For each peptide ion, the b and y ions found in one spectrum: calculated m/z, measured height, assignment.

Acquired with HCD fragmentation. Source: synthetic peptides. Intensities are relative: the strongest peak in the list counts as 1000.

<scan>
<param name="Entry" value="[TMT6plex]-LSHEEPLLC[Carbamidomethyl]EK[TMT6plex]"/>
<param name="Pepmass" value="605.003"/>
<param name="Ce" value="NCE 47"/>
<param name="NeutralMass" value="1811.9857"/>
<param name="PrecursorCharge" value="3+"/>
<mz_values>284.176 333.178 343.254 348.698 376.276 413.219 430.286 461.745 505.318 567.345 665.349 696.388 778.433 825.430 891.517 988.570</mz_values>
<intensity_values>650 30 470 500 440 290 1000 190 240 460 290 160 130 80 30 10</intensity_values>
<label>"b3++" "y3++" "b1" "b4++" "y1" "b5++" "b2" "b6++" "y2" "b3" "y3" "b4" "y4" "b5" "y5" "y6"</label>
</scan>

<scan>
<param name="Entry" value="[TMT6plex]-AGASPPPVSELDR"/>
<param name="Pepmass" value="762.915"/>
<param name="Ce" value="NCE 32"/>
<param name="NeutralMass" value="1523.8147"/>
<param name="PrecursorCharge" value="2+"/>
<mz_values>175.119 290.146 301.207 358.229 403.230 429.266 456.743 505.269 516.298 532.273 613.351 619.305 718.373 815.426 906.525 912.479 993.557 1009.531 1096.563 1122.599 1167.600 1224.622 1235.683 1350.710</mz_values>
<intensity_values>700 30 290 180 170 490 40 50 1000 30 40 50 10 100 120 210 60 820 320 130 90 340 30 300</intensity_values>
<label>"y1" "y2" "b1" "b2" "y3" "b3" "y8++" "y9++" "b4" "y4" "b5" "y5" "y6" "y7" "b8" "y8" "b9" "y9" "y10" "b10" "y11" "y12" "b11" "b12"</label>
</scan>

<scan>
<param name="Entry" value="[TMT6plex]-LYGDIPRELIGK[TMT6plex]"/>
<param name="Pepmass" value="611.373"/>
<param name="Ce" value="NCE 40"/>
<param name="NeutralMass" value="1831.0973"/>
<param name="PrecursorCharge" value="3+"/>
<mz_values>343.254 376.276 433.297 472.808 506.318 521.335 522.806 546.381 563.339 577.877 587.327 635.390 643.869 659.465 663.901 678.366 700.411 745.432 788.508 791.450 1041.662</mz_values>
<intensity_values>260 90 450 20 90 140 50 240 60 650 30 10 20 140 30 1000 10 120 130 240 20</intensity_values>
<label>"b1" "y1" "y2" "y6++" "b2" "y7++" "b7++" "y3" "b3" "y8++" "b8++" "y9++" "b9++" "y4" "y10++" "b4" "b10++" "y11++" "y5" "b5" "y7"</label>
</scan>

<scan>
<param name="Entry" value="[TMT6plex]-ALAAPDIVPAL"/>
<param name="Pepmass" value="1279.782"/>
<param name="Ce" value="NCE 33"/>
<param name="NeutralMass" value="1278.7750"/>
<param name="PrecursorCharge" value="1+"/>
<mz_values>300.192 301.207 399.260 414.291 485.328 556.366 653.418 724.424 768.445 881.529 980.598 1148.688</mz_values>
<intensity_values>120 150 30 260 620 1000 10 20 710 590 540 20</intensity_values>
<label>"y3" "b1" "y4" "b2" "b3" "b4" "b5" "y7" "b6" "b7" "b8" "b10"</label>
</scan>

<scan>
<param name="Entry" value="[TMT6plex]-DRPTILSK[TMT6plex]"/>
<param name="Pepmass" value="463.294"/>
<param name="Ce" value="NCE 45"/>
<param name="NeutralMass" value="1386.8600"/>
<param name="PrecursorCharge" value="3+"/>
<mz_values>251.153 299.679 345.197 350.203 376.276 406.745 463.308 501.298 506.803 522.342 576.392 689.476 699.399 790.524 812.483 887.576 925.567 1012.599</mz_values>
<intensity_values>120 30 370 130 410 70 1000 100 20 40 490 110 50 50 60 120 20 20</intensity_values>
<label>"b2++" "b3++" "b1" "b4++" "y1" "b5++" "y2" "b2" "b7++" "y7++" "y3" "y4" "b4" "y5" "b5" "y6" "b6" "b7"</label>
</scan>

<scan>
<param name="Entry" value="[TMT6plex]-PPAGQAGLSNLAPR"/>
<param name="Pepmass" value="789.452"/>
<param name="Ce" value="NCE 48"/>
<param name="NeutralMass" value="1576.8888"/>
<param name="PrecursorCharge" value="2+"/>
<mz_values>175.119 272.172 327.223 343.209 456.293 495.313 552.334 570.336 657.368 680.393 751.430 808.451 827.473 921.536 1008.568 1122.610 1154.628 1251.680</mz_values>
<intensity_values>1000 637 143 231 165 461 330 77 44 561 231 648 77 66 55 66 55 77</intensity_values>
<label>"y1" "y2" "b1" "y3" "y4" "b3" "b4" "y5" "y6" "b5" "b6" "b7" "y8" "b8" "b9" "b10" "y12" "y13"</label>
</scan>

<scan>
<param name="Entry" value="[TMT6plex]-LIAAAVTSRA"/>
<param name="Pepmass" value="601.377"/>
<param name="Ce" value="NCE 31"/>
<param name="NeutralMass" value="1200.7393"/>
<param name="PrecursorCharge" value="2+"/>
<mz_values>246.156 333.188 343.254 434.236 456.338 527.375 533.304 556.853 598.413 604.341 669.450 675.378 746.416 768.518 859.500 869.566 956.598</mz_values>
<intensity_values>40 60 1000 60 490 260 60 760 310 140 400 220 430 280 550 80 30</intensity_values>
<label>"y2" "y3" "b1" "y4" "b2" "b3" "y5" "b9++" "b4" "y6" "b5" "y7" "y8" "b6" "y9" "b7" "b8"</label>
</scan>

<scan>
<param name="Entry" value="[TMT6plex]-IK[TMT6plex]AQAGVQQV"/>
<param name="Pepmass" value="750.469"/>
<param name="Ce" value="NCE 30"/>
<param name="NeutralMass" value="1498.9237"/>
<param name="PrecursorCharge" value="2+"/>
<mz_values>118.086 246.145 343.254 374.203 485.826 514.337 563.871 601.330 627.900 691.930 700.512 771.549 899.608 970.645 1027.666 1126.735 1157.684 1254.793</mz_values>
<intensity_values>10 100 60 60 130 280 470 10 1000 690 70 50 80 80 120 180 30 100</intensity_values>
<label>"y1" "y2" "b1" "y3" "b5++" "b6++" "b7++" "y6" "b8++" "b9++" "b2" "b3" "b4" "b5" "b6" "b7" "y9" "b8"</label>
</scan>